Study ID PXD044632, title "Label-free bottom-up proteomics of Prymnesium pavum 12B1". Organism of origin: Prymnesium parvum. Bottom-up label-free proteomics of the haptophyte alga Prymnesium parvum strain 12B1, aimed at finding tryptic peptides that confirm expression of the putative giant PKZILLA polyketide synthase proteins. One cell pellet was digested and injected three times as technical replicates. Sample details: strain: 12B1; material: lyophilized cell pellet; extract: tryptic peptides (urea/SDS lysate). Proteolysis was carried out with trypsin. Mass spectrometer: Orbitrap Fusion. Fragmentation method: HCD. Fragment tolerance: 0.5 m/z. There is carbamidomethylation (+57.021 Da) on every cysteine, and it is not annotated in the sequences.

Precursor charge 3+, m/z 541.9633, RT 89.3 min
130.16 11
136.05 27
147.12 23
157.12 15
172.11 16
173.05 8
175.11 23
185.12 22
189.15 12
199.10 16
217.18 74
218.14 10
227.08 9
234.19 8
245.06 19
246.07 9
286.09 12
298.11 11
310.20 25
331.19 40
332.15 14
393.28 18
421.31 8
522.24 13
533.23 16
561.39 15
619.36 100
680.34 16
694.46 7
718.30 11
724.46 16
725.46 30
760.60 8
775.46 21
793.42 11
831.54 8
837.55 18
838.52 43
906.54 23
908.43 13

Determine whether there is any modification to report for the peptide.
No modifications to list.

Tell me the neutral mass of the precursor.
Using (m/z − 1.00728) × 3, the mass is 1622.868 Da.

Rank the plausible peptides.
TPAHSLSVLVPEAFR
Confidence: 0.99

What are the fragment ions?
157.12 y1-H2O, 175.11 y1, 199.10 b2, 310.20 y5 2+, 393.28 y3, 522.24 y4, 619.36 y5, 694.46 b7, 718.30 y6, 725.46 b14 2+, 775.46 b8-H2O, 793.42 b8, 831.54 y7, 906.54 b9

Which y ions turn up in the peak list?
y1, y3, y4, y5, y6 and y7.

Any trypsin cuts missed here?
It has none.

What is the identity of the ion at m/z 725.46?
Peak m/z 725.46 -> b14 2+: the first 14 residues (TPAHSLSVLVPEAF), charge 2+.

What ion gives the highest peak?
At m/z 619.36 the ion is y5, which denotes the last 5 residues (PEAFR), charge 1+.